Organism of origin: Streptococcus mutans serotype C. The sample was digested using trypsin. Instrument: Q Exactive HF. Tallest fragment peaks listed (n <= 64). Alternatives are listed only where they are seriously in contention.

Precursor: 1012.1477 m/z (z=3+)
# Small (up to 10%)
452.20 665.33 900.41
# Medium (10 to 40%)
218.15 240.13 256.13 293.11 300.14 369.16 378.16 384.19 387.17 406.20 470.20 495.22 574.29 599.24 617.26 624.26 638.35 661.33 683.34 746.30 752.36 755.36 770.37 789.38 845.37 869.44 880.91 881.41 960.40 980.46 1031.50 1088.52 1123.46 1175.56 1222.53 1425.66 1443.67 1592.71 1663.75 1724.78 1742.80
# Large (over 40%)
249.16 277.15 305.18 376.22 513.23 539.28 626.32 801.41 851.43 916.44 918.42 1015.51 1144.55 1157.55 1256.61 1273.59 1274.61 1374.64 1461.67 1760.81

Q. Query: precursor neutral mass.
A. From (m/z − 1.00728) × 3 we get 3033.421 Da.

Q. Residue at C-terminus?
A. K = lysine.

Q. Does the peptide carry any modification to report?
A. None to report.

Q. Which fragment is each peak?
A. 218.15 is y2, 305.18 is y3, 376.22 is y4, 539.28 is y5, 638.35 is y6, 801.41 is y7, 916.44 is y8, 1015.51 is y9, 1144.55 is y10, 1273.59 is y11, 1374.64 is y12, 1461.67 is y13, 1592.71 is y14, 1663.75 is y15, 1760.81 is y16, 880.91 is y16++, 277.15 is b2, 406.20 is b3, 574.29 is b5, 789.38 is b8, 918.42 is b9, 1031.50 is b10, 1088.52 is b11, 1175.56 is b12, 1443.67 is y13-H2O, 1742.80 is y16-H2O, 900.41 is b9-H2O, 1157.55 is b12-H2O, 1256.61 is b13-H2O, 249.16 is a2, 256.13 is int PAS, 293.11 is int YE, 300.14 is int PAM, 378.16 is int VDY, 384.19 is int PASGA, 387.17 is int PAMS, 513.23 is int PASGAE, 617.26 is int PAMSTE, 881.41 is y16++ isotope

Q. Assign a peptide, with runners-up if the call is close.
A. IYEPASGAELGSVPAMSTEEVDYVYASAK
Chance of being right: 99%

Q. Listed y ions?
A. y2, y3, y4, y5, y6, y7, y8, y9, y10, y11, y12, y13, y14, y15 and y16.

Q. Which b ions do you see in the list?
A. b2, b3, b5, b8, b9, b10, b11 and b12.

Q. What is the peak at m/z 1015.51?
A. Ion y9 is the peak at m/z 1015.51: the last 9 residues (VDYVYASAK), charge 1+.